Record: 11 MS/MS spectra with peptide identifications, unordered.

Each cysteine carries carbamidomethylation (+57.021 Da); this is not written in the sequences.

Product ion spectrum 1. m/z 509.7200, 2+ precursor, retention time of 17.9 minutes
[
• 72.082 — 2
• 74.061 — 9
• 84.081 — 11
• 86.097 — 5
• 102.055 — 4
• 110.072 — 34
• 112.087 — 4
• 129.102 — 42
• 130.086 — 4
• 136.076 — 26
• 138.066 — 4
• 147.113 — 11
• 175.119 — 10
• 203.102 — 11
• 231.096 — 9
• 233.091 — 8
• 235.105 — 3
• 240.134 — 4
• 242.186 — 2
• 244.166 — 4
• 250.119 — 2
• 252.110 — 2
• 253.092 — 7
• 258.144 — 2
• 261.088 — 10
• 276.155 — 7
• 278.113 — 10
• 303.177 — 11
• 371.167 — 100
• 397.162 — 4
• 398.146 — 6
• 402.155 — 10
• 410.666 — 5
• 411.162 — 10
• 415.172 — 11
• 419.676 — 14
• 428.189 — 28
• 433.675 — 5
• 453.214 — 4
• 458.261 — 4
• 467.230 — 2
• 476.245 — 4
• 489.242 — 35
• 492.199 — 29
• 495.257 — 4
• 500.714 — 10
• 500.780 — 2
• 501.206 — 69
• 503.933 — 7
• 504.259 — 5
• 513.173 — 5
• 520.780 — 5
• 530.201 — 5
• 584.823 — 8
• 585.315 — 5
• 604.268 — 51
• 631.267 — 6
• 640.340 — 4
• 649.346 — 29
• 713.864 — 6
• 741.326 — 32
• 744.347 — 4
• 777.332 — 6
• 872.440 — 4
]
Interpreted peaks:
175.119  y1 +R
303.177  y3 +AG
489.242  y5 +GE
604.268  y6 +D
741.326  y7 +H
371.167  y7^2
428.189  y8^2 +N
278.113  b2 +YN
415.172  b3 +H
530.201  b4 +D
419.676  y8-NH3^2
261.088  b2-NH3
397.162  b3-H2O
398.146  b3-NH3
513.173  b4-NH3
250.119  a2
500.714  p-H2O^2
501.206  p-NH3^2
252.110  internal-NH
253.092  internal-HD
102.055  imm. E
110.072  imm. H
112.087  imm. R-NH3
136.076  imm. Y
Candidate peptides:
* YNHDGEAGR [99%]
Monoisotopic mass: 1017.4264 Da; Intensity explained: 62%; Measured neutral mass: 1017.425 Da

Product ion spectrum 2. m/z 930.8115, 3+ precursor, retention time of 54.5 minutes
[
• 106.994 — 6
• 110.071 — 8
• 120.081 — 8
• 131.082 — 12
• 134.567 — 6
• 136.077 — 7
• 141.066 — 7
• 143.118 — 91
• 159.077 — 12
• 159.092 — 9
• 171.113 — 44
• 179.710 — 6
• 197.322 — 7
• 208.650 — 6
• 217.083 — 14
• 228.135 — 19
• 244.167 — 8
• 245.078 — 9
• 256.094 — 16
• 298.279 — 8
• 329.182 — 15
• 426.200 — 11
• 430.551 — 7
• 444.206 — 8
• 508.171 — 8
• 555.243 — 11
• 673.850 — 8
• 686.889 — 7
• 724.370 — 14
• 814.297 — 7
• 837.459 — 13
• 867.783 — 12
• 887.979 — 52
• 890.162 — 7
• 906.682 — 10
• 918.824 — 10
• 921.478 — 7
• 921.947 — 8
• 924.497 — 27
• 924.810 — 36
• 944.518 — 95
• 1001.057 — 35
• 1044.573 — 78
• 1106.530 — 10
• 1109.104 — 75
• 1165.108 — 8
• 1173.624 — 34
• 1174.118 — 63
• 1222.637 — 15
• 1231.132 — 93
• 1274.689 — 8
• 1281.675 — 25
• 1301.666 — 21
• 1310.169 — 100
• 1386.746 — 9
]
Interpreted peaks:
673.850  y12^2
724.370  y13^2 +T
837.459  y15^2 +LL
887.979  y16^2 +T
944.518  y17^2 +L
1001.057  y18^2 +I
1044.573  y19^2 +S
1109.104  y20^2 +E
1173.624  y21^2 +E
1231.132  y22^2 +D
1281.675  y23^2 +T
1310.169  y24^2 +G
171.113  b2 +GL
228.135  b3 +G
329.182  b4 +T
444.206  b5 +D
159.077  y2-H2O
1165.108  y21-NH3^2
1222.637  y22-NH3^2
1301.666  y24-NH3^2
426.200  b5-H2O
555.243  b6-H2O
143.118  a2
924.810  p-NH3^3
217.083  internal-TD
245.078  internal-DE
1174.118  y21^2 13C
Candidate peptides:
* GLGTDEESILTLLTSRSNAQRQEISA via the M+1 peak [90%]
Monoisotopic mass: 2788.4203 Da; Intensity explained: 80%; Measured neutral mass: 2789.413 Da (M+1 peak)

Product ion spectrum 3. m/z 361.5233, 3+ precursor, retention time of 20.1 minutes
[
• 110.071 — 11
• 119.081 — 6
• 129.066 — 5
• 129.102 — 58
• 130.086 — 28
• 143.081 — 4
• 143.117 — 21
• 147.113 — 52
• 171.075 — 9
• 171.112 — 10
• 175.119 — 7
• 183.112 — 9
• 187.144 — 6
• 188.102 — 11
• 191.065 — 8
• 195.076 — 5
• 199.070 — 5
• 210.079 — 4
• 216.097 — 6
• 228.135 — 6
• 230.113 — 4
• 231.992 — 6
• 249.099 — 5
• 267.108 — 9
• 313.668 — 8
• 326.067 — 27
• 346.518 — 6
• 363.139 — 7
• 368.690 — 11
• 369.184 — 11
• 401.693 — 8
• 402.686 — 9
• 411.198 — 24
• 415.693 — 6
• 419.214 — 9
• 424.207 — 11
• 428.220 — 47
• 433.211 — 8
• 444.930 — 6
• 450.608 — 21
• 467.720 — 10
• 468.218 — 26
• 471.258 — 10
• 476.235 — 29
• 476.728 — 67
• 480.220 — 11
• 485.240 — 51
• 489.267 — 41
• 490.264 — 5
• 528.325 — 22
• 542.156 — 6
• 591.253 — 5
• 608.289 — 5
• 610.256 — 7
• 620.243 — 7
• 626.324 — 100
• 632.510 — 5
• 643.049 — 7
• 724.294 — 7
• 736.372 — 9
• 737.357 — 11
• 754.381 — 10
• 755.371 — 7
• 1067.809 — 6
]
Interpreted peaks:
147.113  y1 +K
489.267  y4 +ENV
626.324  y5 +H
313.668  y5^2
754.381  y6 +Q
428.220  y7^2 +T
485.240  y8^2 +N
228.135  b2 +IN
129.102  y1-H2O
130.086  y1-NH3
471.258  y4-H2O
736.372  y6-H2O
737.357  y6-NH3
368.690  y6-H2O^2
369.184  y6-NH3^2
419.214  y7-H2O^2
476.235  y8-H2O^2
476.728  y8-NH3^2
188.102  internal-NT-CO
216.097  internal-NT
230.113  internal-TQ
249.099  internal-HE-H2O
267.108  internal-HE
480.220  internal-HENV
110.071  imm. H
Candidate peptides:
* INTQHENVK [99%]
Monoisotopic mass: 1081.5516 Da; Intensity explained: 63%; Measured neutral mass: 1081.548 Da

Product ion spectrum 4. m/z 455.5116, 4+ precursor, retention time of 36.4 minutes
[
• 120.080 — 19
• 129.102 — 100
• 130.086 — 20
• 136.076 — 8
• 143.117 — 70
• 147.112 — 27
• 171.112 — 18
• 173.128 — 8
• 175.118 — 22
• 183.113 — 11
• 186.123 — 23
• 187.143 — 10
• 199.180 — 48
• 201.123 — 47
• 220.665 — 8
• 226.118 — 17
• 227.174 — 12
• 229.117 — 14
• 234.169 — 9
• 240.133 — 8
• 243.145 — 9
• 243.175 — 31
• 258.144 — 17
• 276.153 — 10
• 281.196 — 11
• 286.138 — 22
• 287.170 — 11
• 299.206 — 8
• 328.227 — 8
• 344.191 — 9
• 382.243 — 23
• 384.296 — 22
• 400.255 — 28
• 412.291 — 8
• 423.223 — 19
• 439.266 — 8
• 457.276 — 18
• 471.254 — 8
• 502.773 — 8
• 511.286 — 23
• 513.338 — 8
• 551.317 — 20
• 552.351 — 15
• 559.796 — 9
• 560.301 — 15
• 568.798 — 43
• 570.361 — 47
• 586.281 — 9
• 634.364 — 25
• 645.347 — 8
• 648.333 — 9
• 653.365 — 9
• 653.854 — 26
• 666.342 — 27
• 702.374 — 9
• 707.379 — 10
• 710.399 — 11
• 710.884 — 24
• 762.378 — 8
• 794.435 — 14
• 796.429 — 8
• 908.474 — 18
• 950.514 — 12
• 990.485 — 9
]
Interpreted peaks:
147.112  y1 +K
276.153  y2 +E
423.223  y3 +F
551.317  y4 +K
666.342  y5 +D
794.435  y6 +K
908.474  y7 +N
511.286  y8^2 +L
568.798  y9^2 +D
653.854  y11^2 +GI
710.399  y12^2 +I
129.102  y1-H2O
130.086  y1-NH3
258.144  y2-H2O
648.333  y5-H2O
502.773  y8-NH3^2
559.796  y9-H2O^2
645.347  y11-NH3^2
286.138  internal-GID
471.254  internal-DLNK
120.080  imm. F
Candidate peptides:
* [Carbamyl]-SRIIGIDLNKDKFEK [90%]
Monoisotopic mass: 1817.9999 Da; Intensity explained: 38%; Measured neutral mass: 1818.017 Da

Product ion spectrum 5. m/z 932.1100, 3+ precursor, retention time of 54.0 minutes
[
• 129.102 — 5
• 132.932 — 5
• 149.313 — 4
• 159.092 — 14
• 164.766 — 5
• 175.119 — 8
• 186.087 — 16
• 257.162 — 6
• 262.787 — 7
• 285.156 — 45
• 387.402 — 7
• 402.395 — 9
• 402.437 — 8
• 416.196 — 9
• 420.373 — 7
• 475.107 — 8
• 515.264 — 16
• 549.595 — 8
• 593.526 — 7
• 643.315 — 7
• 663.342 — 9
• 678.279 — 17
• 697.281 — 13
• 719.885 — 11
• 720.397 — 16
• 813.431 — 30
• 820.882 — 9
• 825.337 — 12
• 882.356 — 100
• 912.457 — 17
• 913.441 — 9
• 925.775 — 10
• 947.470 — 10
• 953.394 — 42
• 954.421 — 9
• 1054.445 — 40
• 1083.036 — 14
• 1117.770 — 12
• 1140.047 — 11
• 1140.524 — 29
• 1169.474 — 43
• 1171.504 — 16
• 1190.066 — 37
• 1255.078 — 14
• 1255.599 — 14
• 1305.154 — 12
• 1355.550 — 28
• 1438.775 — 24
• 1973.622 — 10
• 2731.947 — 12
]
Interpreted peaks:
175.119  y1 +R
697.281  y5
825.337  y6 +Q
882.356  y7 +G
953.394  y8 +A
1054.445  y9 +T
1169.474  y10 +D
1355.550  y11 +W
678.279  y11^2
1255.078  y22^2
186.087  b2 +AN
285.156  b3 +V
416.196  b4 +M
515.264  b5 +V
663.342  b13^2
1438.775  b14 +L
719.885  b14^2
912.457  b17-NH3^2
947.470  b18-H2O^2
257.162  a3
925.775  p-H2O^3
159.092  imm. W
Candidate peptides:
* ANVMVDSKPVNLGLWDTAGQEDYDR via the M+1 peak [85%]
Monoisotopic mass: 2792.3076 Da; Intensity explained: 61%; Measured neutral mass: 2793.308 Da (M+1 peak)

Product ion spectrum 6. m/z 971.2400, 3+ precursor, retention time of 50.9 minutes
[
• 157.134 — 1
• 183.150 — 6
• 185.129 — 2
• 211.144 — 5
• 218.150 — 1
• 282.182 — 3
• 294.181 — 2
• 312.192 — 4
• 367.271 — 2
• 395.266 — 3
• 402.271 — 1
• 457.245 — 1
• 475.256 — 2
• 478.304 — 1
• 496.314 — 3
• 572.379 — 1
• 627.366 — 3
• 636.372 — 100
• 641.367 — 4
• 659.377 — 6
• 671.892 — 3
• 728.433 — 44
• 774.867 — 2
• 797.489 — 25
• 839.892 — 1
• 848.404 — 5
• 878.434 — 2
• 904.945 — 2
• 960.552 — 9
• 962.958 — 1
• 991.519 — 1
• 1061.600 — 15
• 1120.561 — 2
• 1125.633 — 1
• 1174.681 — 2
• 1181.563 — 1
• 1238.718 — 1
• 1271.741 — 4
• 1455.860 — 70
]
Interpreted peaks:
218.150  y2 +AK
402.271  y4 +AL
572.379  y6 +GL
797.489  y8 +PQ
960.552  y9 +Y
1061.600  y10 +T
1174.681  y11 +I
1271.741  y12 +P
636.372  y12^2
671.892  y13^2 +A
1455.860  y14 +L
728.433  y14^2
627.366  y12-H2O^2
157.134  internal-LA-CO
183.150  internal-PI-CO
185.129  internal-LA
211.144  internal-PI
282.182  internal-LAP
294.181  internal-PIT-H2O
312.192  internal-PIT
395.266  internal-LAPI
475.256  internal-PITY
Candidate peptides:
* DKDTIEKLKEKKLAPITYPQGLALAK [90%]
Monoisotopic mass: 2910.6794 Da; Intensity explained: 89%; Measured neutral mass: 2910.698 Da

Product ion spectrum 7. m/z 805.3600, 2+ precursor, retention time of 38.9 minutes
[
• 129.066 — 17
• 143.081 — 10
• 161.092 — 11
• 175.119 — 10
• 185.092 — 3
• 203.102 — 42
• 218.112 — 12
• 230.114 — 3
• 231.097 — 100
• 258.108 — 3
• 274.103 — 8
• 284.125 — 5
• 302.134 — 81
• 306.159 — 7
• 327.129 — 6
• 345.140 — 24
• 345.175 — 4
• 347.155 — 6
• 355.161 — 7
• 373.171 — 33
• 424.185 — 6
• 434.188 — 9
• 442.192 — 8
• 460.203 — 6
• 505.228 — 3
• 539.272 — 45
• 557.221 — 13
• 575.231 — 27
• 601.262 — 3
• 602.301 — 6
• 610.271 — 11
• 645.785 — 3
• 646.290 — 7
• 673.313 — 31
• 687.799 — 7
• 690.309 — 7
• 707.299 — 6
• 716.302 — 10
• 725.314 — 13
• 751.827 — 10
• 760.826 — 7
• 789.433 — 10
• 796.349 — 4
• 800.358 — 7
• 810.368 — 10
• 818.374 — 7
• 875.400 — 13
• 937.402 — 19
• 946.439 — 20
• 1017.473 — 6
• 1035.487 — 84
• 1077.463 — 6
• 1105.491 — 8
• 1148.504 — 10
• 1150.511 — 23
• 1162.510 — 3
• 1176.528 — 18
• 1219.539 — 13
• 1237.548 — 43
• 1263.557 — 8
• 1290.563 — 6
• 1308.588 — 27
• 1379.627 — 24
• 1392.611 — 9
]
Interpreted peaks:
161.092  y2 +AA
218.112  y3 +G
347.155  y4 +E
434.188  y5 +S
505.228  y6 +A
673.313  y8 +PA
810.368  y9 +H
1035.487  y11 +PQ
1150.511  y12 +D
1237.548  y13 +S
1308.588  y14 +A
1379.627  y15 +A
690.309  y15^2
231.097  b2 +TE
302.134  b3 +A
373.171  b4 +A
460.203  b5 +S
575.231  b6 +D
937.402  b9 +PQH
1105.491  b11 +PA
1176.528  b12 +A
1263.557  b13 +S
1392.611  b14 +E
725.314  b15^2 +G
760.826  b16^2 +A
143.081  y2-H2O
1017.473  y11-H2O
1219.539  y13-H2O
610.271  y13-H2O^2
1290.563  y14-H2O
645.785  y14-H2O^2
646.290  y14-NH3^2
284.125  b3-H2O
355.161  b4-H2O
442.192  b5-H2O
557.221  b6-H2O
687.799  b14-H2O^2
716.302  b15-H2O^2
751.827  b16-H2O^2
203.102  a2
345.175  a4
796.349  p-H2O^2
129.066  internal-GA
230.114  internal-AAS
258.108  internal-EGA
274.103  internal-ASD
345.140  internal-AASD
602.301  internal-PQHPAA
Candidate peptides:
* TEAASDPQHPAASEGAA [99%]
Monoisotopic mass: 1608.7016 Da; Intensity explained: 84%; Measured neutral mass: 1608.705 Da

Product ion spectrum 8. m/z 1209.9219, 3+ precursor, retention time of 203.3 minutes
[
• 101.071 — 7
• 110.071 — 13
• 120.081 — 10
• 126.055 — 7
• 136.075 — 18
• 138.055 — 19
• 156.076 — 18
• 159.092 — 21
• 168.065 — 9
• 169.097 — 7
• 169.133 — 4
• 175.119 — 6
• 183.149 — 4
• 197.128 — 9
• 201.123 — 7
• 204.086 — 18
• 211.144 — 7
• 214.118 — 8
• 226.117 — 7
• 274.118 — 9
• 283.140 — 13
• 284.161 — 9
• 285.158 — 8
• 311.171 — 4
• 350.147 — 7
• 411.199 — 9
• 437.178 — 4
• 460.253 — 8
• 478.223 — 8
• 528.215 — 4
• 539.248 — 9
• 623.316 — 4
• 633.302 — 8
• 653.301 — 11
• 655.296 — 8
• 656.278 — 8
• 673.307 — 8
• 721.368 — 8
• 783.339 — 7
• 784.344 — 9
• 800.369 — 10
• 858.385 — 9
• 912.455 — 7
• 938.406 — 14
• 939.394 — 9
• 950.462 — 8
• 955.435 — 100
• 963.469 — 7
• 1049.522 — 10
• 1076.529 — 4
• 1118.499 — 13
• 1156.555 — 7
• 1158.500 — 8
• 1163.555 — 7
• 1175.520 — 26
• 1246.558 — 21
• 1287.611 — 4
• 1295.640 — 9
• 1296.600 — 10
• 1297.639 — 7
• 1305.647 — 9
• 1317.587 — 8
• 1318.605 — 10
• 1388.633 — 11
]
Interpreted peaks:
156.076  y1 +H
673.307  y5
858.385  y7 +GQ
955.435  y8 +P
478.223  y8^2
1118.499  y9 +Y
1175.520  y10 +G
1246.558  y11 +A
1317.587  y12 +A
1388.633  y13 +A
1076.529  y22^2
1049.522  b21^2
528.215  y4-NH3
656.278  y5-NH3
784.344  y6-NH3
938.406  y8-NH3
1158.500  y10-NH3
197.128  b2-H2O
284.161  b3-H2O
633.302  b5-H2O
214.118  internal-AAA
274.118  internal-SW
283.140  internal-PGQ
350.147  internal-WY
411.199  internal-PGQQ
653.301  internal-PGQQQN
101.071  imm. Q
110.071  imm. H
120.081  imm. F
136.075  imm. Y
159.092  imm. W
Candidate peptides:
* LTSWYLNQAGGDLGHLASAAAAAAAAGYPGQQQNFH [90%]
Monoisotopic mass: 3626.7291 Da; Intensity explained: 62%; Measured neutral mass: 3626.744 Da

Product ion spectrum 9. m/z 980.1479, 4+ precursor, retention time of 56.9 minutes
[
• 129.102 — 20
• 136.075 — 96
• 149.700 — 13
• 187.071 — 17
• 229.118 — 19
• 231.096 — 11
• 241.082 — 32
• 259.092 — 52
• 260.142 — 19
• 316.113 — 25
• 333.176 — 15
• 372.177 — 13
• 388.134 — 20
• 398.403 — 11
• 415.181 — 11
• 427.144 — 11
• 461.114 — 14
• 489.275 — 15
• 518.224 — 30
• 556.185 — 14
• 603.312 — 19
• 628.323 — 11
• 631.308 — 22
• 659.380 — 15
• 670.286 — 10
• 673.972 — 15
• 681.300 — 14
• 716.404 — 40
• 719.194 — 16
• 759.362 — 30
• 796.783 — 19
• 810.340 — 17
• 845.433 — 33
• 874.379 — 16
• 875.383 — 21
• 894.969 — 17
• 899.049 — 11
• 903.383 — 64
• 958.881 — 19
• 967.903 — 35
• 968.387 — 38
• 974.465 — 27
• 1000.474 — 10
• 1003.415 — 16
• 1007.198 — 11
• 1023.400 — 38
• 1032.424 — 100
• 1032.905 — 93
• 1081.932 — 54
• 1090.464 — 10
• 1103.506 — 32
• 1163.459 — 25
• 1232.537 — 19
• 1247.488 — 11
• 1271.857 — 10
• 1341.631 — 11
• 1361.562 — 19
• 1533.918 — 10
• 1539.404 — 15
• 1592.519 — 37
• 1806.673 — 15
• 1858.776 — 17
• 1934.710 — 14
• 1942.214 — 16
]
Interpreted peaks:
333.176  y3 +GEK
489.275  y4 +R
659.380  y6 +GL
716.404  y7 +G
845.433  y8 +E
1103.506  y10 +EE
681.300  y12^2 +EE
810.340  y14^2 +EE
903.383  y16^2 +GE
967.903  y17^2 +E
1032.424  y18^2 +E
260.142  b2 +MK
518.224  b4 +EE
631.308  b5 +I
759.362  b6 +Q
874.379  b7 +D
1003.415  b8 +E
1247.488  b10 +ED
796.783  b13^2 +DDD
129.102  y1-H2O
958.881  y17-H2O^2
1023.400  y18-H2O^2
603.312  a5
316.113  internal-EEG
372.177  internal-EEI
388.134  internal-EEE
415.181  internal-VEEG
461.114  internal-DDDD
136.075  imm. Y
Candidate peptides:
* MKEEIQDEEDDDDYVEEGEEEEEEEEGGLRGEK [90%]
Monoisotopic mass: 3916.5600 Da; Intensity explained: 53%; Measured neutral mass: 3916.562 Da

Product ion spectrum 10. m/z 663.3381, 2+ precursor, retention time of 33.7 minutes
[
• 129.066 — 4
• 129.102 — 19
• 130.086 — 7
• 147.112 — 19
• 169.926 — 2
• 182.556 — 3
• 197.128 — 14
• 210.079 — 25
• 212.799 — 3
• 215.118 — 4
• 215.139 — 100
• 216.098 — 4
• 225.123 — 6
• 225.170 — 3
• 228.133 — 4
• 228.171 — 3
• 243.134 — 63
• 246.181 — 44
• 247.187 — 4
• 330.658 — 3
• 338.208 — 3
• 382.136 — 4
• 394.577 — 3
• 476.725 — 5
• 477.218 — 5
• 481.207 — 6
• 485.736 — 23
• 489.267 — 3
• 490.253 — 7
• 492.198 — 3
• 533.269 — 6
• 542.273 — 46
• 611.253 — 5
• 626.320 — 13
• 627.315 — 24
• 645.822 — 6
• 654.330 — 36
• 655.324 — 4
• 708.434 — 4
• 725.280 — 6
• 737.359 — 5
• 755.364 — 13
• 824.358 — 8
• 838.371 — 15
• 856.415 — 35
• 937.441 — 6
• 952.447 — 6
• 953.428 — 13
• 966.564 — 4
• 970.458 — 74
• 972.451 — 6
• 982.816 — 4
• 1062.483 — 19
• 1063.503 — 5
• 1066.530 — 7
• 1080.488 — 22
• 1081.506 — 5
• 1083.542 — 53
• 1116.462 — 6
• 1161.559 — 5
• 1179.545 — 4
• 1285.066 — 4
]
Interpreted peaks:
147.112  y1 +K
246.181  y2 +V
490.253  y4 +EN[Deamidated]
627.315  y5 +H
755.364  y6 +Q
856.415  y7 +T
970.458  y8 +N
485.736  y8^2
1083.542  y9 +I
542.273  y9^2
243.134  b2 +EI
1080.488  b9
1179.545  b10 +V
129.102  y1-H2O
130.086  y1-NH3
228.171  y2-H2O
737.359  y6-H2O
952.447  y8-H2O
953.428  y8-NH3
476.725  y8-H2O^2
477.218  y8-NH3^2
1066.530  y9-NH3
533.269  y9-H2O^2
225.123  b2-H2O
338.208  b3-H2O
1062.483  b9-H2O
1161.559  b10-H2O
215.139  a2
654.330  p-H2O^2
216.098  internal-NT
228.133  internal-IN
382.136  internal-HEN[Deamidated]
481.207  internal-HEN[Deamidated]V
Candidate peptides:
* EIINTQHEN[Deamidated]VK [95%]
* EIINTQ[Deamidated]HENVK [5%]
The doubt is over which residue is modified.
Monoisotopic mass: 1324.6623 Da; Intensity explained: 80%; Measured neutral mass: 1324.662 Da

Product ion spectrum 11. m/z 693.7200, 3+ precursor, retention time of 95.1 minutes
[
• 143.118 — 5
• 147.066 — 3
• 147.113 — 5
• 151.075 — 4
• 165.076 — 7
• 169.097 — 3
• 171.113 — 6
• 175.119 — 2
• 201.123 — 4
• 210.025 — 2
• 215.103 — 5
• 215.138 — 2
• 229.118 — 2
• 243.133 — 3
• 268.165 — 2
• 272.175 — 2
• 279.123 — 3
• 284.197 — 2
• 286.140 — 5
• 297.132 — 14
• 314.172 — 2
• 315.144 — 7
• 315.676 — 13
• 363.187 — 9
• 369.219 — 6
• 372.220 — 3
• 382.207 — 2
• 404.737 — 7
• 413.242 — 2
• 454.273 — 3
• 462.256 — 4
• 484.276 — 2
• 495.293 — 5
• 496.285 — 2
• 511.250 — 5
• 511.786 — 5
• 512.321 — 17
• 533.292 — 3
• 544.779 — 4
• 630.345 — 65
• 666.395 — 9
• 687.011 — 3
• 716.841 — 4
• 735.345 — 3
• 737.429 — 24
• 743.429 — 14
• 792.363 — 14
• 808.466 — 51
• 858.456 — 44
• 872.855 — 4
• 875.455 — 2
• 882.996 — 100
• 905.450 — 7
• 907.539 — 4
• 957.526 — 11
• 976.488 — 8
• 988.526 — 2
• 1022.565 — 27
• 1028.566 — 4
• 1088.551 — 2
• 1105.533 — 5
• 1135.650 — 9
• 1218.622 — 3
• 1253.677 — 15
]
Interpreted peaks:
147.113  y1 +K
363.187  y3 +SE
462.256  y4 +V
533.292  y5 +A
630.345  y6 +P
315.676  y6^2
743.429  y7 +L
372.220  y7^2
858.456  y8 +D
957.526  y9 +V
1028.566  y10 +A
1253.677  y13 +PGA
882.996  y18^2
808.466  b8-H2O
404.737  b8-H2O^2
143.118  internal-AV-CO
169.097  internal-PA
171.113  internal-AV
201.123  internal-DL-CO
215.103  internal-VD
229.118  internal-DL
268.165  internal-LPG
286.140  internal-AVD
382.207  internal-NLPG
511.250  internal-PGAAVD
Candidate peptides:
* [Acetyl]-GSKKGVNLPGAAVDLPAVSEK [99%]
Monoisotopic mass: 2078.1372 Da; Intensity explained: 63%; Measured neutral mass: 2078.138 Da

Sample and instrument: This one is from Homo sapiens. Spectra were acquired by HCD fragmentation.